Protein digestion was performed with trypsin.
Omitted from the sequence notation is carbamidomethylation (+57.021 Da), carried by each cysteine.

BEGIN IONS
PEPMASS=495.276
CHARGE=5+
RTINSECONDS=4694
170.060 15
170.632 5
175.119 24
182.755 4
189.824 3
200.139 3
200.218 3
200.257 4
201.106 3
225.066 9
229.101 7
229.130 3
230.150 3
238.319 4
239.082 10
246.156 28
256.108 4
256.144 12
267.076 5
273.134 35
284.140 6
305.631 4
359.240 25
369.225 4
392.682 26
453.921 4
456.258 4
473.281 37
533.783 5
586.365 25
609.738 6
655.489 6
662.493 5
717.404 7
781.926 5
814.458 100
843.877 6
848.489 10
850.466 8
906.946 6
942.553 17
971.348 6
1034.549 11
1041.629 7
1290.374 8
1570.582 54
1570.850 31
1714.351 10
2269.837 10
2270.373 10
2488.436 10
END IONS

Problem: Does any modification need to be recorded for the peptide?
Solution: No reportable modification.

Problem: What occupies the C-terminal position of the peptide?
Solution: Arginine, i.e. R.

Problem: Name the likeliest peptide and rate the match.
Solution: NWPWWRLYTKVKPMLNIAR
P(correct): 0.99
Competing matches: n/a

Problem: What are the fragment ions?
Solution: 175.119 is y1+, 201.106 is int. PM-CO, 229.101 is int. PM, 229.130 is y2-NH3+, 230.150 is int. TK, 246.156 is y2+, 256.144 is int. WP-CO, 273.134 is a2+, 284.140 is int. WP, 359.240 is y3+, 456.258 is y4-NH3+, 473.281 is y4+, 586.365 is y5+, 717.404 is y6+, 814.458 is y7+, 942.553 is y8+, 1041.629 is y9+

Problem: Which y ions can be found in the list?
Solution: y1, y2, y3, y4, y5, y6, y7, y8 and y9.

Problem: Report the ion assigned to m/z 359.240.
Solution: The signal at m/z 359.240 is annotated y3+: the last 3 residues (IAR), charge 1+.

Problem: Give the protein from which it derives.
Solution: Paramyosin (A0A3Q0KIP4), residues 812 to 830; the same sequence is also encoded elsewhere (other genes: 4).